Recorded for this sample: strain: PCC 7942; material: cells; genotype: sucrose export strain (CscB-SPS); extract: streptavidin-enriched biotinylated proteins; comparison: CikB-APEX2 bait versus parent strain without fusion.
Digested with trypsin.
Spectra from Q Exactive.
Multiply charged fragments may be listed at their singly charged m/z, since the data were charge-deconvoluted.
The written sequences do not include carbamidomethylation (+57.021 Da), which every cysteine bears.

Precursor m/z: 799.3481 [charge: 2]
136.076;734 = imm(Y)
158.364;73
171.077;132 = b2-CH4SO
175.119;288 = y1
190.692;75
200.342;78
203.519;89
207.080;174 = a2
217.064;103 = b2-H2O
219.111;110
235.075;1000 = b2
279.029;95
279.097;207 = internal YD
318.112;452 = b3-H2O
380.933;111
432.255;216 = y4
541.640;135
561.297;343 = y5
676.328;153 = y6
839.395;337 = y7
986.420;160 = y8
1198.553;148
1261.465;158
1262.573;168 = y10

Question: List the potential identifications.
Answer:
- M(ox)STYLM(ox)YDEGLSR, near certain

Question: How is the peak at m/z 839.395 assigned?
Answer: The peak at m/z 839.395 comes from y7, that is, the last 7 residues (YDEGLSR), charge 1+.

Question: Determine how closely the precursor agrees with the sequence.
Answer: By calculation the m/z is 799.3473, which means an error of +1.0 ppm.

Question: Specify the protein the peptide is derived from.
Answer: Glycogen synthase (glgA, Q935Y7), residues 330 to 342 (other genes whose proteins hold it: 1).

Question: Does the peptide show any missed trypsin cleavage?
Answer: There are none.